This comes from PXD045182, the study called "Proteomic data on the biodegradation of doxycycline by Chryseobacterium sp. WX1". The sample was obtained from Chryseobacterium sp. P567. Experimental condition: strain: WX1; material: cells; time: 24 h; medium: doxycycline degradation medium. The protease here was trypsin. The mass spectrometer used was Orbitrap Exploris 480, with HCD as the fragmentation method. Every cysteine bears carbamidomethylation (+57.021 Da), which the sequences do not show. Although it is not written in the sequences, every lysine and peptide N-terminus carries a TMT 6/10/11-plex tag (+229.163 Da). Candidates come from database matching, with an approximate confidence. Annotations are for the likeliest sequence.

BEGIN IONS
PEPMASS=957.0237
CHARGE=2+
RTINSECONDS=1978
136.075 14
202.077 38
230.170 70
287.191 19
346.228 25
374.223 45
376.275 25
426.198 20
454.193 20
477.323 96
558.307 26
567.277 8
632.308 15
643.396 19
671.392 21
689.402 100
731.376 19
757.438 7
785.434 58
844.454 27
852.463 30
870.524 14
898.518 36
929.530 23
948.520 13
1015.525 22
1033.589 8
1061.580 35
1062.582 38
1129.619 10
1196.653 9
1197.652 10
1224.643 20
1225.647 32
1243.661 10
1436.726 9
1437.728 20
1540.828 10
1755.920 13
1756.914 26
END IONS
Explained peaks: {"y1 +K": 376.28, "y2 +T": 477.32, "y4 +PD": 689.40, "y5 +Y": 852.46, "y6 +Y": 1015.53, "b1 +G": 287.19, "b2 +S": 374.22, "b4 +PS": 558.31, "b5 +L": 671.39, "b6 +N": 785.43, "b7 +I": 898.52, "b8 +Y": 1061.58, "b9 +Y": 1224.64, "b11 +PD": 1436.73, "a2": 346.23, "a5": 643.40, "a6": 757.44, "a7": 870.52, "a8": 1033.59, "a9": 1196.65, "Imm-Y": 136.08, "whole tag": 230.17, "b8 isotope": 1062.58, "a9 isotope": 1197.65}
Top hit: GSPSLNIYYPDTK
Confidence: firm, 99%
PTMs: only the fixed ones
Mass error: -1.0 ppm
Share of listed intensity explained: 71%
Backbone bonds with an ion: 10 of 12
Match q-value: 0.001
Observed mass: 1912.033 Da